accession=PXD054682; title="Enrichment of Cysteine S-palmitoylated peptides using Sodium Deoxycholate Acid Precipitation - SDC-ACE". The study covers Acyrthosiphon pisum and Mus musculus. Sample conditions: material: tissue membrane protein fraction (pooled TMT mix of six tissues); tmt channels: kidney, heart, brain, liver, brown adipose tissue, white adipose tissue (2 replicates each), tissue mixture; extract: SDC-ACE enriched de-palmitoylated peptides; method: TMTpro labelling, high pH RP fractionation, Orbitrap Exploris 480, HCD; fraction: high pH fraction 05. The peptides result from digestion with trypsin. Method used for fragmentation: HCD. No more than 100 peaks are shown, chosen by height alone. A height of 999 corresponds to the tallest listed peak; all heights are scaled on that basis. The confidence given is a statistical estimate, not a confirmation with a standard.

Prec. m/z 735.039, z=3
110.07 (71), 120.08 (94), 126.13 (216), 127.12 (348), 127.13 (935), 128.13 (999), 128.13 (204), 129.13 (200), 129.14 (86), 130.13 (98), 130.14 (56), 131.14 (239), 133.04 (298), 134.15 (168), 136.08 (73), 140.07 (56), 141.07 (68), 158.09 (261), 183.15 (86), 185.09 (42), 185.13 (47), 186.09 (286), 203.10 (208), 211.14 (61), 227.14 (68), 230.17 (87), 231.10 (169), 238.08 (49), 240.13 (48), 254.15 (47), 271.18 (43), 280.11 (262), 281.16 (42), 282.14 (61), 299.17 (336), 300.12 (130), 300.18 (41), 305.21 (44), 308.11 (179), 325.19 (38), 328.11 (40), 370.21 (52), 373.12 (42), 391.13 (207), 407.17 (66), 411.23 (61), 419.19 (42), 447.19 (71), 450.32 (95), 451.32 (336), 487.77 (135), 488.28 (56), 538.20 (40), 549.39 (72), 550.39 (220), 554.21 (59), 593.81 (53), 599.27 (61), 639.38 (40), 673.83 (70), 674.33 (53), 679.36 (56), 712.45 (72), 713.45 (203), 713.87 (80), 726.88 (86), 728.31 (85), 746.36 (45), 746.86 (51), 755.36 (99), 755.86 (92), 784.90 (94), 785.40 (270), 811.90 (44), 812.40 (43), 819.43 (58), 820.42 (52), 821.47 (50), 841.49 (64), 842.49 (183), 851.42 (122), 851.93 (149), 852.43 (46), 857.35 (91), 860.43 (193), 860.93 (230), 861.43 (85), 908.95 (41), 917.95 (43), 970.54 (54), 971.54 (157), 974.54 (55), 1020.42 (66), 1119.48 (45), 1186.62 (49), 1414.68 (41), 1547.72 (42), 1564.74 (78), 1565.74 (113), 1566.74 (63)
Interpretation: NALANPLYC[Carbamidomethyl]PDYRM[Oxidation]GK[TMTpro] (confidence 0.99)
Chemical formula: C90[13C]7H152N24[15N]2O28S2
Theoretical neutral mass: 2202.0886 Da
Intensity explained: 59%
From protein: Cytochrome b-c1 complex subunit 2, mitochondrial (Uqcrc2, Q9DB77)
Stretches of unproven order: N1-A2, P10-D11, Y12-G15
Peak labels:
126.13: tag reporter
127.12: tag reporter
127.13: tag reporter
128.13: tag reporter
128.13: tag reporter
129.13: tag reporter
129.14: tag reporter
130.13: tag reporter
130.14: tag reporter
131.14: tag reporter
133.04: Imm-C(cam)
134.15: tag reporter
136.08: Imm-Y
158.09: a2
186.09: b2
271.18: a3
281.16: b3-H2O
282.14: b3-NH3
299.17: b3
300.18: b3 isotope
305.21: intact tag
325.19: internal NPL
370.21: b4
373.12: internal C[Carbamidomethyl]PD
451.32: y1
487.77: y5^2+
488.28: y5^2+ isotope
593.81: y7^2+
673.83: y8^2+
674.33: y8^2+ isotope
746.36: y9-H2O^2+
746.86: y9-H2O^2+ isotope
755.36: y9^2+
755.86: y9^2+ isotope
811.90: y10^2+
812.40: y10^2+ isotope
851.42: y11-H2O^2+
851.93: y11-H2O^2+ isotope
852.43: y11-H2O^2+ 2nd isotope
860.43: y11^2+
860.93: y11^2+ isotope
861.43: y11^2+ 2nd isotope
908.95: y12-NH3^2+
974.54: y5
1186.62: y7